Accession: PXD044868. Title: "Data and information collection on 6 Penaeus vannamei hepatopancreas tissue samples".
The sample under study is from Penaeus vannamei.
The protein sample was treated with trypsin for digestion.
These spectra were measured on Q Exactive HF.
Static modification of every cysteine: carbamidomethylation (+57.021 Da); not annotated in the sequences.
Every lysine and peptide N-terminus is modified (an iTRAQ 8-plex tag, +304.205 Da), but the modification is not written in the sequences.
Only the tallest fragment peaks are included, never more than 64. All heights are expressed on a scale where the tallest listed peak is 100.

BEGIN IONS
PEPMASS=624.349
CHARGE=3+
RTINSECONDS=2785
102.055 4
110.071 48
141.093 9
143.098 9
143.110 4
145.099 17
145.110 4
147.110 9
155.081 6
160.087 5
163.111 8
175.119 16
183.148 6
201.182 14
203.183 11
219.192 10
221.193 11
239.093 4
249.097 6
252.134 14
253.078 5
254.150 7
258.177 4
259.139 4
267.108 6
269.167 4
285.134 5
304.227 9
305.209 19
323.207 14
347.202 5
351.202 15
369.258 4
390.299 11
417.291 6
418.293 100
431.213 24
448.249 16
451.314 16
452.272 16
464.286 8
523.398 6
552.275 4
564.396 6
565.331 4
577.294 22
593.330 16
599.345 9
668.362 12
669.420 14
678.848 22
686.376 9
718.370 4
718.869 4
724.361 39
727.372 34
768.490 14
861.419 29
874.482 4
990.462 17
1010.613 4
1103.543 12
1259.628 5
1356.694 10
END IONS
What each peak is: y1 +R at 175.119 | y3 +AT at 347.202 | y4 +T at 448.249 | y5 +E at 577.294 | y6 +F at 724.361 | y7 +H at 861.419 | y7^2+ at 431.213 | y8 +E at 990.462 | y9 +L at 1103.543 | y9^2+ at 552.275 | y11 +GV at 1259.628 | y12 +P at 1356.694 | y12^2+ at 678.848 | y13^2+ +P at 727.372 | b1 +L at 418.293 | b4 +PPG at 669.420 | b5 +V at 768.490 | b7 +LE at 1010.613 | y2-NH3 at 259.139 | y13-H2O^2+ at 718.370 | b8-H2O^2+ at 565.331 | a1 at 390.299 | internal-PG at 155.081 | internal-EH-H2O at 249.097 | internal-PPG at 252.134 | internal-PGV at 254.150 | internal-EH at 267.108 | internal-HF at 285.134 | internal-PPGV at 351.202 | internal-PPGVL at 464.286 | internal-PPGVLE at 593.330 | imm. E at 102.055 | imm. H at 110.071 | whole tag at 305.209 | y13-H2O^2+ M+1 at 718.869
Candidate peptides:
1) LPPGVLEHFETATR, almost certain
Modified residues: only the fixed ones; Molecular formula: C78[13C]7H135N22[15N]O24; Explained intensity: 70%